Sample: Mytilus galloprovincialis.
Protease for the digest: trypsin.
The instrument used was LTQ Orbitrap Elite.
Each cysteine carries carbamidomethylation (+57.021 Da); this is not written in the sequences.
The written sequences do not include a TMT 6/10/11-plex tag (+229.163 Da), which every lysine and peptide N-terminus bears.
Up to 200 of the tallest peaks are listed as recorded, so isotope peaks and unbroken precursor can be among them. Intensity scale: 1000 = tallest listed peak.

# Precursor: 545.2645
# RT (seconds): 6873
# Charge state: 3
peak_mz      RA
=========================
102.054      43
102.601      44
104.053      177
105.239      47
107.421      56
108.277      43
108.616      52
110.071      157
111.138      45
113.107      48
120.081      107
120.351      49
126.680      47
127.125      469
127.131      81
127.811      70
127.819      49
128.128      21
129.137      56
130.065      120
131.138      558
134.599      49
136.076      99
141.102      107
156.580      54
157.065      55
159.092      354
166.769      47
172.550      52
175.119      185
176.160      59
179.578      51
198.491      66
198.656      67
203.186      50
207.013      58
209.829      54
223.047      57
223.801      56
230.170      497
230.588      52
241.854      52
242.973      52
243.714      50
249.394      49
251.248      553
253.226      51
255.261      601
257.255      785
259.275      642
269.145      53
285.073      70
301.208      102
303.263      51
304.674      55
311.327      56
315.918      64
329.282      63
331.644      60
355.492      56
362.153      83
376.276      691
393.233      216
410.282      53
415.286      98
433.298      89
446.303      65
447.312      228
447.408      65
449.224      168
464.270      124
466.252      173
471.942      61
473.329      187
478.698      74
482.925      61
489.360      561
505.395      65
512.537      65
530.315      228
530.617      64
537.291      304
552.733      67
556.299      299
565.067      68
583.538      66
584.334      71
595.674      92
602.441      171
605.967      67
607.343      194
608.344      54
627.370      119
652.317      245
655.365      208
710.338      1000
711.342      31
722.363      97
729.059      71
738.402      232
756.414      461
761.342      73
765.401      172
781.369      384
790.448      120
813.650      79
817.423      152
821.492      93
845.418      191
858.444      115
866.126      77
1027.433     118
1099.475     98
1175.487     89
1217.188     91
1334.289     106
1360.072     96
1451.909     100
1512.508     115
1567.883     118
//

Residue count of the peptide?
The peptide is 10 residues long.

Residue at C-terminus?
Lysine (K).

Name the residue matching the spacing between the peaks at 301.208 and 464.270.
Gap: 163.062 | Match: tyrosine (Y) | Residue mass: 163.063

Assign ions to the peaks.
* 376.276 = y1+
* 447.312 = y2+
* 607.343 = y3+
* 722.363 = y4+
* 301.208 = b1+
* 464.270 = b2+
* 710.338 = b4+
* 781.369 = b5+
* 1027.433 = b7+
* 104.053 = Imm-M
* 136.076 = Imm-Y
* 230.170 = whole tag
* 127.125 = reporter
* 127.131 = reporter
* 128.128 = reporter
* 129.137 = reporter
* 131.138 = reporter
* 608.344 = y3+ isotope
* 711.342 = b4+ isotope

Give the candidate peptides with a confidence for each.
1. AYMDAMDCAK | 99%

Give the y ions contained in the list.
y1, y2, y3 and y4.